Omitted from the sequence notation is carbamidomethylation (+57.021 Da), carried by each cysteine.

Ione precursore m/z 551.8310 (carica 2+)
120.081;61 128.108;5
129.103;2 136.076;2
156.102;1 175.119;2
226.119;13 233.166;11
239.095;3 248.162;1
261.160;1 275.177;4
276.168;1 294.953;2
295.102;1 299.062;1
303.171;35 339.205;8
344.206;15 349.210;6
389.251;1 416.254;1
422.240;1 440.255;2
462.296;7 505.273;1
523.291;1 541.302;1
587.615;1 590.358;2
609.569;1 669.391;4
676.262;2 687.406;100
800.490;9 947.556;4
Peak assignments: 248.16: y2 +TK, 349.21: y3 +T, 462.30: y4 +I, 590.36: y5 +Q, 687.41: y6 +P, 344.21: y6^2, 800.49: y7 +I, 947.56: y8 +F, 156.10: b1 +[+42.0106]-L, 303.17: b2 +F, 416.25: b3 +I, 129.10: y1-18, 669.39: y6-18, 128.11: a1, 275.18: a2, 226.12: int. PQ, 233.17: int. FI-28, 261.16: int. FI, 339.21: int. IPQ, 440.26: int. PQIT, 541.30: int. PQITT, 120.08: Imm-F
Potential peptides:
* [+42.0106]-LFIPQITTK (99%)
Formula: C53H87N11O14
Monoisotopic mass: 1101.6434 Da
Backbone bonds with an ion: 7 of 8

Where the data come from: This one is from Homo sapiens. Ion dissociation was performed by HCD.